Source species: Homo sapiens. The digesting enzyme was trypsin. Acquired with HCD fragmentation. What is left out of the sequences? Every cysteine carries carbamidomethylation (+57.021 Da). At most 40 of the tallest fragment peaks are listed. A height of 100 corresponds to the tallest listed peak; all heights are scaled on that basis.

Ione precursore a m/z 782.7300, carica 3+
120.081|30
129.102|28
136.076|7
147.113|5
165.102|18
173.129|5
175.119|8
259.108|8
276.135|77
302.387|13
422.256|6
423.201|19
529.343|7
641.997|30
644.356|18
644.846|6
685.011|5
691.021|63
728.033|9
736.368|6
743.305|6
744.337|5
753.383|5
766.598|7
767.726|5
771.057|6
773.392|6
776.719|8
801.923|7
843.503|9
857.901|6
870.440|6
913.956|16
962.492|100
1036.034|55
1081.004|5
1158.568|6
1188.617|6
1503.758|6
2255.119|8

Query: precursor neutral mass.
Subtract 1.00728 from the m/z and multiply the result by 3: 2345.168 Da.

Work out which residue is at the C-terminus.
It is arginine (R).

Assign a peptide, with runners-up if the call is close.
FQFPSHVTDVSEEAKDLIQR
Est. probability: 99%
Next best: none close

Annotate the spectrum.
120.08 (imm F), 175.12 (y1), 259.11 (b2-NH3), 276.14 (b2), 422.26 (y7^2+), 423.20 (b3), 529.34 (y4), 642.00 (y17^3+), 644.36 (y11^2+), 691.02 (y18^3+), 744.34 (b6), 776.72 (p-H2O^3+), 801.92 (y14^2+), 843.50 (y7), 870.44 (y15^2+), 913.96 (y16^2+), 962.49 (y17^2+), 1036.03 (y18^2+), 1158.57 (b10), 1188.62 (y10), 1503.76 (y13)